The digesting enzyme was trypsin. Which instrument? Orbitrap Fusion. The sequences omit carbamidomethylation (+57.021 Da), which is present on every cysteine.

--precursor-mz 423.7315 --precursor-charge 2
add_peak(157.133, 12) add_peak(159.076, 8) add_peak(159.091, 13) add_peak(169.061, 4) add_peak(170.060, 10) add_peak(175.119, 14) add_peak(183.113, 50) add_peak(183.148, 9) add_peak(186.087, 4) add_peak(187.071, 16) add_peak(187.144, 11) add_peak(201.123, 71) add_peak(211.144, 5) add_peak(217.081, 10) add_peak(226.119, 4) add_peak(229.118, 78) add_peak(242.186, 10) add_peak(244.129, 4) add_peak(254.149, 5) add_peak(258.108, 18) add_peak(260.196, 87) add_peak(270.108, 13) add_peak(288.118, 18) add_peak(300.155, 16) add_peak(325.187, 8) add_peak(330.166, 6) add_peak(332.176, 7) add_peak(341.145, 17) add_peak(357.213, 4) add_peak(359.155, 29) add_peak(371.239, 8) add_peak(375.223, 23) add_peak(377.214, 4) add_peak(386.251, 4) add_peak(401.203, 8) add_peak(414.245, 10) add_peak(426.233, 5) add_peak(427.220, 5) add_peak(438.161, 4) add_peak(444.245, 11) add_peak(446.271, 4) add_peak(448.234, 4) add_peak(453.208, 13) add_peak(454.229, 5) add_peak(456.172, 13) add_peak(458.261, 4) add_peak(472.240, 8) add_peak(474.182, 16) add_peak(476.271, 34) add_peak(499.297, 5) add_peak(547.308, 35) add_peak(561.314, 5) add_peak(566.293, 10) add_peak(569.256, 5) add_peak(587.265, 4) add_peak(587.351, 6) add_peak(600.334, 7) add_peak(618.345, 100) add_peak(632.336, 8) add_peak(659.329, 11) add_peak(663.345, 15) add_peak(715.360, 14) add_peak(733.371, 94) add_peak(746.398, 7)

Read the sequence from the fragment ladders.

The precursor is at m/z 423.7315, its charge is 2+, and its neutral mass is 845.448 Da.

Stepping through the y ions from the C-terminus, beginning from water plus a proton (19.018):
y2 260.196: +241.178 = a gap consistent with K + L/I
y3 375.223: +115.027 = D
y4 476.271: +101.048 = T
y5 547.308: +71.037 = A
y6 618.345: +71.037 = A
y7 733.371: +115.026 = D
Gap between the last y ion and the whole peptide (MH+): 113.08 = L/I

b ladder, read from the N-terminal end, beginning with a proton (1.007):
b2 229.118: +228.111 = a gap consistent with D + L/I, or E + V, or M + P
b3 300.155: +71.037 = A
b5 472.240: +172.085 = a gap consistent with A + T
b6 587.265: +115.025 = D
The gap from the last b ion to the whole peptide (MH+, less water) is 241.18, which corresponds to a gap consistent with K + L/I

Reading, N- to C-terminus: LDAATD{241.178} (unresolved stretches are given as masses). Mass does not tell L from I, so L stands for either.

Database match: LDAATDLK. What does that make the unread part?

- LK: calculated 241.179, observed 241.178
The peptide's calculated mass is 845.449 Da.

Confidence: 0.99
Annotated peaks: internal DA-CO at 159.076, internal DA at 187.071, a2 at 201.123, internal TD at 217.081, internal AAT-H2O at 226.119, b2 at 229.118, y2-H2O at 242.186, internal AAT at 244.129, internal DAA at 258.108, y2 at 260.196, internal ATD-H2O at 270.108, internal ATD at 288.118, b3 at 300.155, internal TDL at 330.166, y3-H2O at 357.213, internal DAAT at 359.155, y3 at 375.223, internal ATDL at 401.203, a5 at 444.245, b5-H2O at 454.229, y4-H2O at 458.261, b5 at 472.240, y4 at 476.271, y5 at 547.308, b6-H2O at 569.256, b6 at 587.265, y6-H2O at 600.334, y6 at 618.345, y7-H2O at 715.360, y7 at 733.371